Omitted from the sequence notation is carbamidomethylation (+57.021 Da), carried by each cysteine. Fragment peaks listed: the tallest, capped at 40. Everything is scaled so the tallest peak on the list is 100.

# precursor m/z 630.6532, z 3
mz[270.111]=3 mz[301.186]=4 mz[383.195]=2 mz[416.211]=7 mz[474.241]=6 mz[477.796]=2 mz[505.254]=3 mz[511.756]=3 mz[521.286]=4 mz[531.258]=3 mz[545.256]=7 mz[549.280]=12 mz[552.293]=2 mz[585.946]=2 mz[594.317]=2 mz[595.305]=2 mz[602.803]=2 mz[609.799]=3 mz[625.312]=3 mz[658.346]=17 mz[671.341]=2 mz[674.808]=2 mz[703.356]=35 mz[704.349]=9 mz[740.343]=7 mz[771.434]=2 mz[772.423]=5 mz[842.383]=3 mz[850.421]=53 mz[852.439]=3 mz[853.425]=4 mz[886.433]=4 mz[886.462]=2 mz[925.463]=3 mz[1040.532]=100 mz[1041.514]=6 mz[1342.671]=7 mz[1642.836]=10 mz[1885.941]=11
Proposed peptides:
* RQYTPGFPGDLIEDGPK | 0.99
Formula: C85H128N22O27 | Theoretical neutral mass: 1888.9319 Da | Matched intensity: 75% | Bond coverage: 10 of 16 | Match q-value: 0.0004 | Protein match: Virion protein (A0A6M4B7P5) | Residues whose order the peaks leave open: R1-T4, P5-G6, G15-K17
Fragment ions:
| m/z | ion |
|---|---|
| 270.111 | int. PGD |
| 301.186 | y3 |
| 383.195 | int. PGDL |
| 416.211 | y4 |
| 474.241 | b8^2 |
| 511.756 | y10-H2O^2 |
| 521.286 | a4 |
| 531.258 | b4-H2O |
| 545.256 | y5 |
| 549.280 | b4 |
| 658.346 | y6 |
| 671.341 | y13^2 |
| 703.356 | b6 |
| 771.434 | y7 |
| 850.421 | b7 |
| 886.462 | y8 |
| 925.463 | y9-H2O |
| 1040.532 | y10 |

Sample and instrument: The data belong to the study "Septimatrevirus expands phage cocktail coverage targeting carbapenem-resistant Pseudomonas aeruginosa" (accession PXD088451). Protease used: trypsin. The instrument was timsTOF HT.